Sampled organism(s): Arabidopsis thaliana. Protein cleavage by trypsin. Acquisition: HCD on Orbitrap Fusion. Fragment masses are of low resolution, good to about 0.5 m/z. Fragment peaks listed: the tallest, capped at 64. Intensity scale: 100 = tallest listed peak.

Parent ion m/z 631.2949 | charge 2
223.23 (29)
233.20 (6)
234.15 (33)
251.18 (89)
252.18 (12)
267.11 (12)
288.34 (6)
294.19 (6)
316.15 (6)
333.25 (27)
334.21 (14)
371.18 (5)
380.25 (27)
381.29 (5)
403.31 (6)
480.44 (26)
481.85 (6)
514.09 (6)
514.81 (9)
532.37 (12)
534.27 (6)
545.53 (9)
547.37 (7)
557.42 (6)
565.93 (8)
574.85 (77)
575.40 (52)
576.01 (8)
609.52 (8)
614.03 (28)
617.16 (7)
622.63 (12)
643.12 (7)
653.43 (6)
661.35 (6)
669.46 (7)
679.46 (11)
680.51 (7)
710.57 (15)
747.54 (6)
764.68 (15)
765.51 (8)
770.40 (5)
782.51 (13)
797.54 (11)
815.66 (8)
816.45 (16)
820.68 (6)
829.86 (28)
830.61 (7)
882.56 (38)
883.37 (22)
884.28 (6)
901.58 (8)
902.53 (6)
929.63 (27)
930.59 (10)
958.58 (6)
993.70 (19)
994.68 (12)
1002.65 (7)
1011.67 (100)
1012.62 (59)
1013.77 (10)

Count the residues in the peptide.
Residues: 10.

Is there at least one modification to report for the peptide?
No reportable modification.

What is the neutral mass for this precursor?
Using (m/z − 1.00728) × 2, the mass is 1260.575 Da.

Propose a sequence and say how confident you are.
LHEGDTEFWK, confident

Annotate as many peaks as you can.
333.25  y(2)
480.44  y(3)
609.52  y(4)
710.57  y(5)
882.56  y(7)
1011.67  y(8)
574.85  y(9)^2
251.18  b(2)
380.25  b(3)
653.43  b(6)
782.51  b(7)
929.63  b(8)
233.20  b(2)-H2O
534.27  b(5)-H2O
223.23  a(2)
901.58  a(8)
622.63  p-H2O^2
381.29  b(3) M+1
883.37  y(7) M+1
930.59  b(8) M+1
1012.62  y(8) M+1

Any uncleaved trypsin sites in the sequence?
No site was missed.

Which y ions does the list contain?
y2, y3, y4, y5, y7, y8 and y9.

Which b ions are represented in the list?
b2, b3, b6, b7 and b8.